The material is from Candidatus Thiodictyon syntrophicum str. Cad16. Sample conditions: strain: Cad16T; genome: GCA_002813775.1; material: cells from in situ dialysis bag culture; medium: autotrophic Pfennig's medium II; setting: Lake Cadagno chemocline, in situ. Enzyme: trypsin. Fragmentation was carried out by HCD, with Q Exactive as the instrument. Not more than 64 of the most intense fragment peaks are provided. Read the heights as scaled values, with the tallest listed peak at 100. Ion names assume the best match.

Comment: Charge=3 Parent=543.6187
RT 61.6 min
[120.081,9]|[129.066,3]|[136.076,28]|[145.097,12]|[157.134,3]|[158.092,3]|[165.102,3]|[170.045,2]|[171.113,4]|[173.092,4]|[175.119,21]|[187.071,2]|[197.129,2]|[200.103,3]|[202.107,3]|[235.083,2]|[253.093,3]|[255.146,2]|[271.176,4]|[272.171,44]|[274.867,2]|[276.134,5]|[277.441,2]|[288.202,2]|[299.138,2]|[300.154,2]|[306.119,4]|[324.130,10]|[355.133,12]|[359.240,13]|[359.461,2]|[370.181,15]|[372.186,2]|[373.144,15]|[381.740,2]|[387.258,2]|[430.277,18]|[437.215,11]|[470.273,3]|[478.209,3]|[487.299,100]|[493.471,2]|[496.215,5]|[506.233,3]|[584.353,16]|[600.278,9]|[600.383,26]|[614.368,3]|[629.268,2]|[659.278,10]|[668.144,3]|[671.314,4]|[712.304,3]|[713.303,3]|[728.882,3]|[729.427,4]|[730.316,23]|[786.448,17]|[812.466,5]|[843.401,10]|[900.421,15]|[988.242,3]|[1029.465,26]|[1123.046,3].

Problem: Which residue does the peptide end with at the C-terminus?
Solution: Arginine, symbol R.

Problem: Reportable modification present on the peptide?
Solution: Nope.

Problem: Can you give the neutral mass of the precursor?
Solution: Neutral mass = 3 × (m/z − 1.00728) = 1627.834 Da.

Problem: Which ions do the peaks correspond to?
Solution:
129.066: GA internal
136.076: imm(Y)
145.097: a2
158.092: y1-NH3
171.113: LG internal
173.092: b2
175.119: y1
187.071: AD internal
200.103: GAA internal
253.093: DH internal
271.176: y2-NH3
288.202: y2
300.154: LGE internal
324.130: ADH internal
359.240: y3
430.277: y4
470.273: y5-NH3
478.209: b5-H2O
487.299: y5
496.215: b5
506.233: b10-H2O^2
600.383: y6
659.278: b6
712.304: b7-H2O
728.882: y14^2
729.427: y7
730.316: b7
786.448: y8
843.401: b8
900.421: b9
1029.465: b10

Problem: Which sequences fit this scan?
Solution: TAADHYALGELGAALR 99%

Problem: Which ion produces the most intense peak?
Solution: At m/z 487.299 the ion is y5, which denotes the last 5 residues (GAALR), charge 1+.

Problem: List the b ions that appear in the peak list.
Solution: b2, b5, b6, b7, b8, b9 and b10.